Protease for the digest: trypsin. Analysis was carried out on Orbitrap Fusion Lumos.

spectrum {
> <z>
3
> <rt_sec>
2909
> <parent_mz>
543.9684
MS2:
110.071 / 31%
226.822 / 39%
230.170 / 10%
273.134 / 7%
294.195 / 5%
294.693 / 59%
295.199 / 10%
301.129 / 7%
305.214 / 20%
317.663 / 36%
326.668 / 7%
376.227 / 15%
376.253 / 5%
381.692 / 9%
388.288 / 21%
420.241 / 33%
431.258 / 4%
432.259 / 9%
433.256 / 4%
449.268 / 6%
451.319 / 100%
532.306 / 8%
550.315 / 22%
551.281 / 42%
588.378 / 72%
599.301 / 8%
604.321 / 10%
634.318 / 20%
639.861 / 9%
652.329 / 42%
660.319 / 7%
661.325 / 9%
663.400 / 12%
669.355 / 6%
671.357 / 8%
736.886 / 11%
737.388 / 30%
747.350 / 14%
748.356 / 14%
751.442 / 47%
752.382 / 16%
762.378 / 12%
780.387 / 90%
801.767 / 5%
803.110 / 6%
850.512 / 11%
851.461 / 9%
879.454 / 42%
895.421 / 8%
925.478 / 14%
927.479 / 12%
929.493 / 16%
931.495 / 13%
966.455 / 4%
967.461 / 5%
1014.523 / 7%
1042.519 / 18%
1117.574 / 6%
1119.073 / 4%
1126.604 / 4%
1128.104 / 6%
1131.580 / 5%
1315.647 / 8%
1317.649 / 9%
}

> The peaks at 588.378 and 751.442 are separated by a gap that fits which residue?
The two peaks differ by 163.064; this matches tyrosine (Y), residue mass 163.063.

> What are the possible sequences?
[+304.2071]-DMTQVYHK[+304.2071] (0.99)

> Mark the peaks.
110.07: immonium H
273.13: int YH-CO
294.69: y2++
301.13: int YH
305.21: cleaved tag
376.23: y3++
420.24: b1+
451.32: y1+
551.28: b2+
588.38: y2+
634.32: b3-H2O+
652.33: b3+
751.44: y3+
762.38: b4-H2O+
780.39: b4+
850.51: y4+
851.46: a5+
879.45: b5+
1014.52: a6+
1042.52: b6+
Likely also present: [+304.2071]-SGTIAFSGAYHGR, 3+, precursor 543.29. Ions: b2+ 449.27, b3+ 550.32, y6+ 660.32, b4+ 663.40, y7+ 747.35